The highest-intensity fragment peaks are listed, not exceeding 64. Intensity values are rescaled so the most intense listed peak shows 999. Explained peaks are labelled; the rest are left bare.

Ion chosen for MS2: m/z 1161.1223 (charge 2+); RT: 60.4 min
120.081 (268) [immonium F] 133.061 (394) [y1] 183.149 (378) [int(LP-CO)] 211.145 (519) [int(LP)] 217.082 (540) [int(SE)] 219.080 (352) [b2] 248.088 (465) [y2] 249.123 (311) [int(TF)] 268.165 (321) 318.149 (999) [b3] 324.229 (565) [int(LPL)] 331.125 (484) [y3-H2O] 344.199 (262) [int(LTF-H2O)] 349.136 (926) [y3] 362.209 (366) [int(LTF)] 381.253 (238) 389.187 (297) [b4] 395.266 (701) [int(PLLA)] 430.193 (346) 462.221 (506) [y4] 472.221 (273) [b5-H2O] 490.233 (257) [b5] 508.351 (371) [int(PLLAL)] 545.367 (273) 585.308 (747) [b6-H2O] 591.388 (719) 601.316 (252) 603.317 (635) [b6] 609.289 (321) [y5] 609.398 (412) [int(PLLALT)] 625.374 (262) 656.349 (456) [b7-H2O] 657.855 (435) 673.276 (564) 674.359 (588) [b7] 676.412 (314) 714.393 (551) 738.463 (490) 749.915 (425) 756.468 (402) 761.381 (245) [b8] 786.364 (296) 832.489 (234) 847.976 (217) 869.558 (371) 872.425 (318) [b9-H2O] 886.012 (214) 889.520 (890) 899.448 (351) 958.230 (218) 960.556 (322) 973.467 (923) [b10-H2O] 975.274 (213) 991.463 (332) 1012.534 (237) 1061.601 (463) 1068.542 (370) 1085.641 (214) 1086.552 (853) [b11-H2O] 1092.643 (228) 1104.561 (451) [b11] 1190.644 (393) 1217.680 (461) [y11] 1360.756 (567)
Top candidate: M(+15.99)AVATLASETLPLLALTFITDN (0.99)
Modifications: oxidation on M1
Formula: C104H173N23O34S
Theoretical neutral mass: 2320.2236 Da
Precursor error: +2.8 ppm
Protein match: Actin-related protein 2/3 complex subunit 1B (ARPC1B, O15143)
Residues: 235-256
Species: Homo sapiens
Precursor neutral mass: 2320.230 Da

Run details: This sample is of Homo sapiens origin. The peptide ions were fragmented by HCD.